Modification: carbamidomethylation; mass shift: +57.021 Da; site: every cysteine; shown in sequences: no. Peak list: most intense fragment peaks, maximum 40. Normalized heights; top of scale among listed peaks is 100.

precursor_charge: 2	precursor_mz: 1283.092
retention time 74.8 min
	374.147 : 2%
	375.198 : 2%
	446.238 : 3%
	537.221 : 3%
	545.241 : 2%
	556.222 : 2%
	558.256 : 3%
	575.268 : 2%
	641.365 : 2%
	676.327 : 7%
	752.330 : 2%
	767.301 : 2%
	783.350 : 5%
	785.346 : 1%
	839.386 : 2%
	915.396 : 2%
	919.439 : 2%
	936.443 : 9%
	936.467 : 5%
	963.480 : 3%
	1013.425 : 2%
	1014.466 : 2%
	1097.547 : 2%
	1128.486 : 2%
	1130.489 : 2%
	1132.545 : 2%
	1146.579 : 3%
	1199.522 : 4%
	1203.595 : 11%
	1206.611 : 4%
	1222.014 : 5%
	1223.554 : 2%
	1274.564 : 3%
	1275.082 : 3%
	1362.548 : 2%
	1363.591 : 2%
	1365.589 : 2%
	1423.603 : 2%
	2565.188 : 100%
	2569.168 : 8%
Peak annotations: y4 375.198; y5 +A 446.238; y7 +TE 676.327; y8 +Y 839.386; y9 +P 936.443; y11 +PI 1146.579; y12 +G 1203.595; b6 783.350; b9 +MVD 1128.486; b10 +A 1199.522; y6-NH3 558.256; p 2565.188; int NQM 374.147; int FMYN 556.222
Matches:
- VFMYNQMVDAYGPIPYTEAGNGK (0.99)
Modified residues: none | Calculated monoisotopic mass: 2564.1716 Da | Intensity explained: 70% | Cleavages seen: 10 of 22 | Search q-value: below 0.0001 | Observed mass: 2564.169 Da

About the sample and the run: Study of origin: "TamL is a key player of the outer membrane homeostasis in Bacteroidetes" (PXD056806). Taxonomy: Flavobacterium johnsoniae. Sample details: medium: CYE medium. Proteins were digested with trypsin. The mass spectrometer used for acquisition was timsTOF Pro.